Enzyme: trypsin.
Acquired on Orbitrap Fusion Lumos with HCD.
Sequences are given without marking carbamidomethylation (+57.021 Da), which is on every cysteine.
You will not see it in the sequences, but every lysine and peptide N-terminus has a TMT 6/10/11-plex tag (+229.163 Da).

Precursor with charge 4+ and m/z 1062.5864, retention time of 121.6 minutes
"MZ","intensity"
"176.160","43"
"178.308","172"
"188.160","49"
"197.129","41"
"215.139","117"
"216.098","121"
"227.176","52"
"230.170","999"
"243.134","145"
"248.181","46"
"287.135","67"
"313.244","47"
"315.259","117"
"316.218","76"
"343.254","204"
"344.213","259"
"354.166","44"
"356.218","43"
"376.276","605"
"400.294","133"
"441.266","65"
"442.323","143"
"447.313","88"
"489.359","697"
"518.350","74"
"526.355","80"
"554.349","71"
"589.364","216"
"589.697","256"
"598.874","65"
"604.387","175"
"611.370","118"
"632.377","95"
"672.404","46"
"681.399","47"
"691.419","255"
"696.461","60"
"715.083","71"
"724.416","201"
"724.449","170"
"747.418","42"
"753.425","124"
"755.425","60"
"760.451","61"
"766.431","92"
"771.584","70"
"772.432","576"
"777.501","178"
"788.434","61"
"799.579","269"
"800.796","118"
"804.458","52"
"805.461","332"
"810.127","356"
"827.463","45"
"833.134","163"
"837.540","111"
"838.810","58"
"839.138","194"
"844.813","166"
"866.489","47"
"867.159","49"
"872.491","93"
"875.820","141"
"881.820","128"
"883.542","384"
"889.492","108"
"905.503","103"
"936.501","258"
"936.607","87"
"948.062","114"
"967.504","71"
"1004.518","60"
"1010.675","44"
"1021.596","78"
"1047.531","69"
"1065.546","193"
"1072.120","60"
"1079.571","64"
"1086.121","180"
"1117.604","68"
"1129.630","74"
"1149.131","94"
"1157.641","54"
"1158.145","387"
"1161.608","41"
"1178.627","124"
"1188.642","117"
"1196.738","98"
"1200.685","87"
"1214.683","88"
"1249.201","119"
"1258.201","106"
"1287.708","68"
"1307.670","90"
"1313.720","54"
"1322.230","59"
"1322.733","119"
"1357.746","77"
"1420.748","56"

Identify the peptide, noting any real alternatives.
IVKPNGEKPDEFESGISQALLELEMNSDLK (almost certain, 99%)

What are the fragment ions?
215.139 -> int LE-CO; 216.098 -> int SQ; 227.176 -> int LL; 230.170 -> intact tag; 243.134 -> int LE; 287.135 -> int SQA; 315.259 -> a1; 343.254 -> b1; 356.218 -> int LLE; 376.276 -> y1; 400.294 -> b3^2; 442.323 -> b2; 489.359 -> y2; 589.364 -> b10^3; 589.697 -> b10^3 M+1; 598.874 -> b7^2; 604.387 -> y3; 632.377 -> b11^3; 681.399 -> b12^3; 691.419 -> y4; 724.416 -> b13^3; 753.425 -> b14^3; 755.425 -> int PNGEK; 771.584 -> a3; 772.432 -> b15^3; 777.501 -> b8^2; 788.434 -> y5-NH3; 799.579 -> b3; 805.461 -> y5; 810.127 -> b16^3; 839.138 -> b17^3; 881.820 -> b18^3; 883.542 -> b10^2; 905.503 -> b19^3; 936.501 -> y6; 948.062 -> b11^2; 1010.675 -> b5; 1021.596 -> b12^2; 1047.531 -> y7-H2O; 1065.546 -> y7; 1086.121 -> b13^2; 1129.630 -> b14^2; 1149.131 -> b15-H2O^2; 1158.145 -> b15^2; 1161.608 -> y8-NH3; 1178.627 -> y8; 1196.738 -> b7; 1214.683 -> b16^2; 1249.201 -> b17-H2O^2; 1258.201 -> b17^2; 1307.670 -> y9; 1313.720 -> b18-NH3^2; 1322.230 -> b18^2; 1322.733 -> b18^2 M+1; 1357.746 -> b19^2; 1420.748 -> y10

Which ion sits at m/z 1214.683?
The ion observed at m/z 1214.683 is b16^2. It represents the first 16 residues (IVKPNGEKPDEFESGI), charge 2+.

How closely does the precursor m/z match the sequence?
With a calculated m/z of 1062.5877, the error comes to -1.3 ppm.

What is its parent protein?
Small ribosomal subunit protein eS7 (Rps7, P62082), residues 8 to 37.